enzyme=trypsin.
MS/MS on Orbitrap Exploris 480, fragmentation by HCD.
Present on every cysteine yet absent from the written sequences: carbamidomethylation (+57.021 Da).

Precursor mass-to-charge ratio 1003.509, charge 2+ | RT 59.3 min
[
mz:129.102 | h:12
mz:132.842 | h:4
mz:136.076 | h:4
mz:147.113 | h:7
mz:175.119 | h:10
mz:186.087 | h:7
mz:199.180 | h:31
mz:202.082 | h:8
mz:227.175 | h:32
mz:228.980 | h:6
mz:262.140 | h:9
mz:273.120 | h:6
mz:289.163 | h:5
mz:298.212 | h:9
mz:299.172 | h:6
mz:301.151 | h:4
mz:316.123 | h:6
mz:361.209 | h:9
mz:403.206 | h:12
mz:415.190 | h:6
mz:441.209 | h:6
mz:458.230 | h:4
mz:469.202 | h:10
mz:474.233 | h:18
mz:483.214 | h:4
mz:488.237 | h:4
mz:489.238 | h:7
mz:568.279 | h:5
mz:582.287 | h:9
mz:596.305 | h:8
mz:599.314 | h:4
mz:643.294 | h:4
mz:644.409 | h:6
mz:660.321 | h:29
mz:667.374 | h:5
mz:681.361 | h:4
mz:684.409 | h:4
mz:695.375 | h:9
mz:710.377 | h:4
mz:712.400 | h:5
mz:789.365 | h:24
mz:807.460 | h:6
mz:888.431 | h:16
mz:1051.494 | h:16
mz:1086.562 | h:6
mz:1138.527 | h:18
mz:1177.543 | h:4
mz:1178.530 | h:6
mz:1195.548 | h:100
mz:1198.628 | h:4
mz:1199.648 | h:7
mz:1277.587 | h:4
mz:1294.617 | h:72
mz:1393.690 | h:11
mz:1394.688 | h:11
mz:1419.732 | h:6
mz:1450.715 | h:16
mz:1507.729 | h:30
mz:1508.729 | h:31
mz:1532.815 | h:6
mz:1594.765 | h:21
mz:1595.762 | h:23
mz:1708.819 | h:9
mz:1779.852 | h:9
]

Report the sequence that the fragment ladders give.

The neutral mass calculated from the precursor m/z 1003.509 and charge 2+ is 2005.003 Da.

y ladder from the C-terminus, baseline water + proton = 19.018:
y1 175.119: +156.101 = R
y2 289.163: +114.044 = N
y3 403.206: +114.043 = N
y5 660.321: +257.115 = tentatively A + W, or E + Q, order unknown
y6 789.365: +129.044 = E
y7 888.431: +99.066 = V
y8 1051.494: +163.063 = Y
y9 1138.527: +87.033 = S
y10 1195.548: +57.021 = G
y11 1294.617: +99.069 = V
y12 1393.690: +99.073 = V
y13 1450.715: +57.025 = G
y14 1507.729: +57.014 = G
y15 1594.765: +87.036 = S
y16 1708.819: +114.054 = N
y17 1779.852: +71.033 = A
From the end of the y ladder to the whole peptide (MH+): 226.16 = perhaps L/I + L/I

The b ions, taken from the N-terminus, build up from a proton (1.007):
b2 227.175: +226.168 = perhaps L/I + L/I
b3 298.212: +71.037 = A
b 712.400: +414.188 = a stretch of undetermined residues

These steps get as far as <226.168>ANSGGVVGSYVE<257.115>NNR, leaving the gaps open.

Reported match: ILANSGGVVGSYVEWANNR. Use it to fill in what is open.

Gap 226.168 -> IL (226.168)
Gap 257.115 -> WA (257.116)
The peptide's calculated mass is 2005.002 Da.

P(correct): 0.99
What each peak is: immonium Y = 136.076, y1 = 175.119, int. AN = 186.087, a2 = 199.180, int. NS = 202.082, b2 = 227.175, int. ANS = 273.120, y2 = 289.163, b3 = 298.212, int. LAN = 299.172, int. SGGV = 301.151, int. NSGG = 316.123, y3 = 403.206, b7-17 = 596.305, y5-17 = 643.294, y5 = 660.321, b8-17 = 695.375, b8 = 712.400, y6 = 789.365, y7 = 888.431, y8 = 1051.494, y9 = 1138.527, y10-18 = 1177.543, y10-17 = 1178.530, y10 = 1195.548, b13-18 = 1199.648, y11-17 = 1277.587, y11 = 1294.617, y12 = 1393.690, y12 M+1 = 1394.688, y13 = 1450.715, y14 = 1507.729, y14 M+1 = 1508.729, y15 = 1594.765, y15 M+1 = 1595.762, y16 = 1708.819, y17 = 1779.852